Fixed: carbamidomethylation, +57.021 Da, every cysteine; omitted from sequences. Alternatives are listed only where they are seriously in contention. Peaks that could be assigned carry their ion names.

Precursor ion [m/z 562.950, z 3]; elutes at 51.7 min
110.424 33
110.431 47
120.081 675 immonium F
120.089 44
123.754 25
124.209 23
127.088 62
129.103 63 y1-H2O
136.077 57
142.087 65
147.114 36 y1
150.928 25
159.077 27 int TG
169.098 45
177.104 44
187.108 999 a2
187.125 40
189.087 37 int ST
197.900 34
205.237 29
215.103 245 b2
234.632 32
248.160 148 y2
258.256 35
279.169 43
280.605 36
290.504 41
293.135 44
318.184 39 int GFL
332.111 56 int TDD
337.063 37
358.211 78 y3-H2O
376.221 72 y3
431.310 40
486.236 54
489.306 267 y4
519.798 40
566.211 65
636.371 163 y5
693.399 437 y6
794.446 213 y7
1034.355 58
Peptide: DVFSTDDLTGFLQTK
Certainty: almost certain, 99%
Modified residues: none; Molecular formula: C75H115N17O27; Calculated monoisotopic mass: 1685.8148 Da; Share of listed intensity explained: 76%; Bonds covered: 8 of 14

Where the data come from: Species sampled: Homo sapiens. These are HCD spectra.